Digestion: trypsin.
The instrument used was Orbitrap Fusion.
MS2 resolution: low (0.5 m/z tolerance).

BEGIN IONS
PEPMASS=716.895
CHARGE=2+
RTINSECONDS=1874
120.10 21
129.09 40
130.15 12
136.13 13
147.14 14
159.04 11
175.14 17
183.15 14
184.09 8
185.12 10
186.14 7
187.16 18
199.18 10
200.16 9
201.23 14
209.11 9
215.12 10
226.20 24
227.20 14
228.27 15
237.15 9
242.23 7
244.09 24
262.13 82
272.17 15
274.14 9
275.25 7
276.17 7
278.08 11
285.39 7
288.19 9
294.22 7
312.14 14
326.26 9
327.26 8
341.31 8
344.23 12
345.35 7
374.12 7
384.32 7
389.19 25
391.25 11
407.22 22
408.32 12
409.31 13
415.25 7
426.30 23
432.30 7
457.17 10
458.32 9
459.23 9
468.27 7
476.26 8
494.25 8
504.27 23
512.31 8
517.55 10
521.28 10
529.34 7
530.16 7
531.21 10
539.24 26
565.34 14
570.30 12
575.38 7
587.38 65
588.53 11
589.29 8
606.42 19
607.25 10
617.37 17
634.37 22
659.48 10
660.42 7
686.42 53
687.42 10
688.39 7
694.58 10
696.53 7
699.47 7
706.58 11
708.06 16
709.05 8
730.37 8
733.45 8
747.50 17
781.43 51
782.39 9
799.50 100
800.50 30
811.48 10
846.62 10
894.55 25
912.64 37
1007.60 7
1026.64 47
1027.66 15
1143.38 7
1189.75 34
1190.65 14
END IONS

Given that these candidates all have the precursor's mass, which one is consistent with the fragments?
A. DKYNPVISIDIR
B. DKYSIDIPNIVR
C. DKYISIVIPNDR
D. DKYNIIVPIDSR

Option: D; peptide: DKYNIIVPIDSR. Looking at matched b and y ions, we get 13 for A, 9 for B, 9 for C and 17 for D.

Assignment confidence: secure
Matched peaks: y(7) 799.50, y(2) 262.13, y(5) 587.38, y(6) 686.42, y(9) 1026.64, y(8) 912.64, y(10) 1189.75, y(7) 13C 800.50, y(8)-H2O 894.55, b(3)-H2O 389.19, b(2) 244.09, b(2)-H2O 226.20, b(4)-NH3 504.27, b(3) 407.22, b(5) 634.37, a(5) 606.42, b(5)-NH3 617.37, b(6) 747.50, y(1) 175.14, precursor-H2O++ 708.06, y(9) 13C 1027.66, y(10) 13C 1190.65, immonium Y 136.13, y(5)-NH3 570.30, y(5) 13C 588.53, y(6) 13C 687.42, y(11)++ 659.48, b(7) 846.62, b(4) 521.28, b(6)-NH3 730.37